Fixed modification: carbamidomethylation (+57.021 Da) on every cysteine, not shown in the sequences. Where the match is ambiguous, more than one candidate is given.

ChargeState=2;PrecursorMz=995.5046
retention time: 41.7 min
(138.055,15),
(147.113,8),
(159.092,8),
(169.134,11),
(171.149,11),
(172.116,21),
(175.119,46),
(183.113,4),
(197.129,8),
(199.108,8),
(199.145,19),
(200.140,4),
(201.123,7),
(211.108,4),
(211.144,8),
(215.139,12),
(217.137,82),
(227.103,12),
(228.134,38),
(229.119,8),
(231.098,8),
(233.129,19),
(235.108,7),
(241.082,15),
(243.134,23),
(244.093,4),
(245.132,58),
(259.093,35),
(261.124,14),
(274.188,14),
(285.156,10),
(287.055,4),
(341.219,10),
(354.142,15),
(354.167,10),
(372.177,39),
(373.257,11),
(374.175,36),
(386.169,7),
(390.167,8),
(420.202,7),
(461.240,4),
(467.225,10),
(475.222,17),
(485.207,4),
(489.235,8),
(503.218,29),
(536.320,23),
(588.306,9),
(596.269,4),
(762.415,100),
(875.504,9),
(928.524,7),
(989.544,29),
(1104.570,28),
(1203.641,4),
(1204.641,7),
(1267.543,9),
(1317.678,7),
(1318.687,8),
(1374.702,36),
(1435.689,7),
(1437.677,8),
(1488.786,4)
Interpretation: MLEEIGNVDNIPEYVVR
Confidence in the match: 99%
Monoisotopic mass: 1988.9877 Da
Bonds covered: 14 of 16
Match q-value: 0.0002
Order not fixed by the main ion series: M1-L2, P12-E13
Matched peaks: 175.119 -> y1; 274.188 -> y2; 373.257 -> y3; 536.320 -> y4; 762.415 -> y6; 875.504 -> y7; 989.544 -> y8; 1104.570 -> y9; 1203.641 -> y10; 1317.678 -> y11; 1374.702 -> y12; 245.132 -> b2; 374.175 -> b3; 503.218 -> b4; 485.207 -> b4-H2O; 217.137 -> a2; 475.222 -> a4; 171.149 -> int(VV-CO); 199.108 -> int(PE-CO); 199.145 -> int(VV); 200.140 -> int(NI-CO); 211.144 -> int(IP); 215.139 -> int(LE-CO); 227.103 -> int(PE); 228.134 -> int(NI); 231.098 -> int(EE-CO); 241.082 -> int(EE-H2O); 243.134 -> int(LE); 259.093 -> int(EE); 285.156 -> int(IGN); 354.167 -> int(LEE-H2O); 372.177 -> int(LEE); 386.169 -> int(GNVD); 390.167 -> int(PEY); 489.235 -> int(PEYV); 588.306 -> int(PEYVV); 1318.687 -> y11 M+1

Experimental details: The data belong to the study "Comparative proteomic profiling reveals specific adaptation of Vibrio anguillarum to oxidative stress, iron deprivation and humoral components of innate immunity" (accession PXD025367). The sample comes from Vibrio anguillarum. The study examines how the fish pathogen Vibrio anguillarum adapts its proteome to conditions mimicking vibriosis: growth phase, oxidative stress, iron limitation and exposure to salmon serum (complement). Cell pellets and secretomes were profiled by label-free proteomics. Digested with trypsin. Precursors were fragmented using HCD; instrument: Q Exactive.